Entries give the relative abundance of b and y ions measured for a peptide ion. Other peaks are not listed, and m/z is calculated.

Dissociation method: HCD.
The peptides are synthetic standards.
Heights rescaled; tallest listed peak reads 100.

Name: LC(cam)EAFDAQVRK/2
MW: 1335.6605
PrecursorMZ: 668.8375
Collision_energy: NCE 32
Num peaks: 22
147.113 4 y1
274.122 66 b2
301.193 1 y5(2+)
303.214 10 y2
358.706 1 y6(2+)
402.282 8 y3
403.165 27 b3
432.240 3 y7(2+)
467.759 7 y8(2+)
474.202 13 b4
530.341 11 y4
532.280 6 y9(2+)
601.378 60 y5
612.296 52 y10(2+)
621.270 1 b5
716.405 51 y6
736.297 1 b6
863.473 69 y7
934.510 75 y8
1063.553 100 y9
1190.562 2 b10
1223.584 12 y10

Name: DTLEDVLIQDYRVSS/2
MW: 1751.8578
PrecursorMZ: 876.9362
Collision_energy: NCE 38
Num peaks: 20
106.050 1 y1
193.082 4 y2
217.082 33 b2
292.150 1 y3
330.166 15 b3
448.251 15 y4
459.209 13 b4
574.235 18 b5
611.315 100 y5
673.304 8 b6
726.342 15 y6
786.388 2 b7
854.400 33 y7
967.484 37 y8
1080.568 41 y9
1179.637 14 y10
1294.664 17 y11
1423.706 10 y12
1461.722 1 b12
1536.790 1 y13

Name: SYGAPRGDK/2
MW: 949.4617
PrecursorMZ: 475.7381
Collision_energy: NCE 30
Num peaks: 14
147.113 7 y1
251.103 15 b2
286.661 1 y5(2+)
308.124 19 b3
319.161 1 y3
322.180 1 y6(2+)
350.690 12 y7(2+)
379.161 2 b4
432.222 15 y8(2+)
572.315 29 y5
643.352 8 y6
700.374 100 y7
804.363 5 b8
863.437 1 y8

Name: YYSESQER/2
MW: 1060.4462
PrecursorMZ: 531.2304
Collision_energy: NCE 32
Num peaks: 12
175.119 4 y1
304.162 2 y2
327.134 10 b2
368.167 1 y6(2+)
414.166 2 b3
432.220 2 y3
449.699 1 y7(2+)
519.252 14 y4
543.209 1 b4
648.295 10 y5
735.327 100 y6
898.390 18 y7

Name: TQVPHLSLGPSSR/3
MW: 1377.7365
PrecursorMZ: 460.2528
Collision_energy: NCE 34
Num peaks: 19
175.119 27 y1
223.622 15 y4(2+)
230.114 62 b2
252.132 5 y5(2+)
262.151 8 y2
282.150 7 b5(2+)
329.182 10 b3
382.208 4 b7(2+)
446.236 38 y4
477.262 76 y9(2+)
503.257 81 y5
525.788 62 y10(2+)
563.294 8 b5
575.322 17 y11(2+)
616.341 33 y6
703.373 100 y7
816.457 61 y8
953.516 17 y9
1050.569 8 y10

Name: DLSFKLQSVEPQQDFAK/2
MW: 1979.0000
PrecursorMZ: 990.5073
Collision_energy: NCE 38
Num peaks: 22
147.113 17 y1
218.150 17 y2
229.118 46 b2
316.150 47 b3
365.218 22 y3
463.219 6 b4
480.245 22 y4
608.304 20 y5
704.398 29 b6
736.362 6 y6
832.456 8 b7
833.415 100 y7
919.488 5 b8
962.458 14 y8
1018.557 1 b9
1061.526 8 y9
1147.599 5 b10
1148.558 18 y10
1276.617 4 y11
1372.711 1 b12
1389.701 9 y12
1517.796 1 y13

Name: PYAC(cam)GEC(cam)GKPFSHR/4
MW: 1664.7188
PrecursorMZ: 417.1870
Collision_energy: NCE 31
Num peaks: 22
156.593 1 y2(2+)
175.119 16 y1
261.123 17 b2
312.178 8 y2
322.169 16 y5(2+)
330.164 2 y8(3+)
332.160 14 b3
386.217 4 y6(2+)
399.210 19 y3
414.727 6 y7(2+)
445.529 1 y11(3+)
492.191 7 b4
494.743 24 y8(2+)
546.278 10 y4
549.213 7 b5
559.264 1 y9(2+)
587.775 10 y10(2+)
643.331 100 y5
667.790 9 y11(2+)
703.309 5 y12(2+)
771.426 4 y6
828.448 7 y7

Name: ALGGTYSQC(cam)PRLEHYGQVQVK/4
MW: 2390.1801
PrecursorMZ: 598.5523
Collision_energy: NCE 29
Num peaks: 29
147.113 8 y1
185.128 31 b2
242.150 4 b3
246.181 6 y2
299.171 1 b4
374.240 2 y3
400.219 1 b5
411.229 2 y7(2+)
479.759 7 y8(2+)
544.280 1 y9(2+)
581.298 5 y14(3+)
601.367 1 y5
610.309 13 y15(3+)
658.388 13 y6
664.663 26 y16(3+)
698.346 17 y17(3+)
716.009 3 b19(3+)
717.346 19 b13(2+)
717.353 19 y18(3+)
727.399 23 y12(2+)
736.360 100 y19(3+)
774.055 3 y20(3+)
807.414 20 y13(2+)
821.452 11 y7
871.444 21 y14(2+)
914.960 61 y15(2+)
958.510 4 y8
996.491 20 y16(2+)
1047.015 1 y17(2+)

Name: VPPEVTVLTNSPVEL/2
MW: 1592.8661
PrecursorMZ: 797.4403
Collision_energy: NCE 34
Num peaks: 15
132.102 22 y1
197.128 100 b2
261.145 12 y2
294.181 4 b3
360.213 5 y3
423.224 60 b4
457.266 48 y4
522.292 18 b5
544.298 11 y5
623.340 41 b6
722.408 42 b7
835.492 39 b8
936.540 8 b9
1137.615 18 b11
1333.736 4 b13

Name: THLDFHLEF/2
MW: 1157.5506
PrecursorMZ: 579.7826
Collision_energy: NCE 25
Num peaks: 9
166.086 100 y1
239.114 59 b2
376.180 39 b6(2+)
432.722 16 b7(2+)
497.243 81 b8(2+)
751.352 31 b6
807.367 15 y6
864.436 22 b7
920.451 48 y7

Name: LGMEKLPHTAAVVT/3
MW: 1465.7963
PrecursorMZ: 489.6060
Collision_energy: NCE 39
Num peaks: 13
110.071 36 Imm-H
120.066 100 y1
171.113 23 b2
219.134 7 y2
302.153 7 b3
431.196 5 b4
453.747 20 b8(2+)
504.271 27 b9(2+)
539.789 22 b10(2+)
559.291 11 b5
575.308 16 b11(2+)
672.375 13 b6
906.487 5 b8

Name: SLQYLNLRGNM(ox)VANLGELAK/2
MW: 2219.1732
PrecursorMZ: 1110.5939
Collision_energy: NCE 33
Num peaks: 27
147.113 51 y1
201.123 33 b2
218.150 93 y2
329.182 76 b3
331.234 100 y3
460.277 23 y4
492.245 47 b4
517.298 82 y5
605.329 21 b5
630.382 42 y6
653.832 24 b11(2+)
703.366 5 b12(2+)
738.885 9 b13(2+)
744.425 33 y7
795.906 21 b14(2+)
815.462 43 y8
832.456 18 b7
852.448 33 b15(2+)
880.959 7 b16(2+)
946.507 14 y17(2+)
988.557 31 b8
1010.536 16 y18(2+)
1045.579 8 b9
1159.622 30 b10
1306.657 17 b11
1405.726 27 b12
1476.763 28 b13

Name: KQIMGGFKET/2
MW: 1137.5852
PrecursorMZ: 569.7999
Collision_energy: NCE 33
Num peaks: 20
120.066 48 y1
249.108 15 y2
257.161 33 b2
308.168 2 b6(2+)
370.245 55 b3
377.203 57 y3
385.181 3 y7(2+)
445.749 6 b8(2+)
510.271 100 b9(2+)
524.271 10 y4
558.307 10 b5
581.293 10 y5
615.328 21 b6
638.314 46 y6
762.397 84 b7
769.355 51 y7
882.439 56 y8
890.492 35 b8
1010.498 22 y9
1019.534 3 b9

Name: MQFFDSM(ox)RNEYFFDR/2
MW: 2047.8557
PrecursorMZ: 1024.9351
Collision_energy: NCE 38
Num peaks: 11
175.119 100 y1
260.106 73 b2
290.146 5 y2
407.175 22 b3
437.214 10 y3
554.243 3 b4
573.770 7 y8(2+)
584.283 12 y4
747.346 24 y5
876.389 7 y6
990.432 17 y7